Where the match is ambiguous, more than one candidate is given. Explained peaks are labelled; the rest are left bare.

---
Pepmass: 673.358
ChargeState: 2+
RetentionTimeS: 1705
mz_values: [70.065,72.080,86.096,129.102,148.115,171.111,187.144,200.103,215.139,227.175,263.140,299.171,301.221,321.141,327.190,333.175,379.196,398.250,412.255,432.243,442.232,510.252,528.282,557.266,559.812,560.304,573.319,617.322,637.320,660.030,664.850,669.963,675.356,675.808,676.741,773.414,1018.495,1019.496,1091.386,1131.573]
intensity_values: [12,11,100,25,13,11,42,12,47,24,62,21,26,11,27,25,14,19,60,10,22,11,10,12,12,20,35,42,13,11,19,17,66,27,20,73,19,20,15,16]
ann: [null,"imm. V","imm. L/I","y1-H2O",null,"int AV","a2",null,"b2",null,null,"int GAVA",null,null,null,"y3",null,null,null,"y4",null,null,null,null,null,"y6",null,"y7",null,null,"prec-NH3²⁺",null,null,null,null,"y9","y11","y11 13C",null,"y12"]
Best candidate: ITLNMGVGGAVADK [99%]
Mods: none
Chemical formula: C57H100N16O19S
Explained intensity: 48%
Backbone bonds with an ion: 7 of 13
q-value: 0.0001
Protein's organism: Methylotuvimicrobium alcaliphilum
Neutral mass: 1344.701 Da
Order not fixed by the main ion series: I1-T2, N4-M5, G6-V7, G9-A10, A12-K14

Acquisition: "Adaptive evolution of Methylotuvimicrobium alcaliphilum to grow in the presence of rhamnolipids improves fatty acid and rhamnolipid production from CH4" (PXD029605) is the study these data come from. The sample was sourced from Methylotuvimicrobium alcaliphilum 20Z. Sample conditions: material: cells; medium: Pi medium with methane. Protein cleavage by trypsin. Which instrument? 6550 iFunnel Q-TOF LC/MS.